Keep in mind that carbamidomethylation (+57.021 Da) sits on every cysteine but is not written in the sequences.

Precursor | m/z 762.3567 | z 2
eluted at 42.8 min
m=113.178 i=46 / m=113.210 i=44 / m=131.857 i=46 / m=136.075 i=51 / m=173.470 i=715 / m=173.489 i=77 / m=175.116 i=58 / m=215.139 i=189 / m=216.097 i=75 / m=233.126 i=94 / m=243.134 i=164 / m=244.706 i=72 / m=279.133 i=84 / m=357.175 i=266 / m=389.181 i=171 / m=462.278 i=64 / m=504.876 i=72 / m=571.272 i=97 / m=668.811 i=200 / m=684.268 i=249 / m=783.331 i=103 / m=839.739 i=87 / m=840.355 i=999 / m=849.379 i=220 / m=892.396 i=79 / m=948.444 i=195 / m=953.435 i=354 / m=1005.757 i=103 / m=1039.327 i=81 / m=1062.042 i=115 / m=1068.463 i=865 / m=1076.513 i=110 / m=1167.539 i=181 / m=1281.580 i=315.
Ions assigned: 840.36 is y7, 1068.46 is y9, 953.44 is y8, 1281.58 is y11, 357.18 is b3, 684.27 is y5, 215.14 is a2, 1167.54 is y10, 243.13 is b2, 783.33 is y6, 571.27 is b5
Best hit: IENVDIGVCDFDK - very strong
Modified residues: only the fixed ones | Formula: C65H102N16O24S | Theoretical neutral mass: 1522.6974 Da | Precursor mass error: +1.0 ppm | Explained intensity: 57% | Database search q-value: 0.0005 | Protein match: Phosphoribosylamine-glycine ligase (ade1, B6K3F6) | Stretches of unproven order: I1-E2, C9-K13

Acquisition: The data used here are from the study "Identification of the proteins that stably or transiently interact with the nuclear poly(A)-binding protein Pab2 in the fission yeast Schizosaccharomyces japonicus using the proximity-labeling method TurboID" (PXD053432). The sample is from Schizosaccharomyces japonicus. The sample: material: vegetative cells; genotype: parental strain (untagged); treatment: no bait (parental control); extract: streptavidin enrichment of biotinylated proteins. Digestion protease: trypsin. MS2 spectra: HCD, acquired on Orbitrap Fusion.